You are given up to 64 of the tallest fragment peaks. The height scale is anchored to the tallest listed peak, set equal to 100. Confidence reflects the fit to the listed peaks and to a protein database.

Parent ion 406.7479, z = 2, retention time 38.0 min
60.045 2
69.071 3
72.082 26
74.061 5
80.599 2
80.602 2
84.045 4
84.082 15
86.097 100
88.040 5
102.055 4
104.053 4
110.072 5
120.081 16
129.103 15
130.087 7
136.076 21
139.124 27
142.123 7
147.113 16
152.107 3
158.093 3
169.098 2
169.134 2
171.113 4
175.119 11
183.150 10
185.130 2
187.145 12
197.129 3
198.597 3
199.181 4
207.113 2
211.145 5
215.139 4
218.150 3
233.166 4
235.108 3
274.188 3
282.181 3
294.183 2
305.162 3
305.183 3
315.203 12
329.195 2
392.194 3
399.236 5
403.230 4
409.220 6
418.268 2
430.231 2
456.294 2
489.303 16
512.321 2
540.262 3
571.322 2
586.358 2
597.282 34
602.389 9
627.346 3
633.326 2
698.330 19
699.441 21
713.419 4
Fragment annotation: 147.113: y1, 218.150: y2, 315.203: y3, 430.231: y4, 713.419: y7, 130.087: y1-NH3, 129.103: a2, 72.082: imm. V, 84.082: imm. K-NH3, 86.097: imm. L/I, 88.040: imm. D
Peptide: VGIIDPAK, confident, 99%
Modifications: none | Elemental formula: C37H65N9O11 | Theoretical neutral mass: 811.4804 Da | Mass error: +1.1 ppm | Cleavages seen: 5 of 7 | Observed mass: 811.481 Da
Likely co-fragmented peptide: RLEIDSVEVR (3+), giving 175.119: y1, 274.188: y2, 399.236: b3, 403.230: y3, 512.321: b4, 627.346: b5

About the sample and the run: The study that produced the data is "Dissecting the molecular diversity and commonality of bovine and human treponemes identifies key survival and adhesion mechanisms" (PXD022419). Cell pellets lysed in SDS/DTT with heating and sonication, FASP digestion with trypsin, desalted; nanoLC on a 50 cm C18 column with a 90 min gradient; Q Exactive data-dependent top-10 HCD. Recorded for this sample: organism: Treponema phagedenis; material: cell pellet. Digestion enzyme: trypsin. The mass spectrometer was Q Exactive.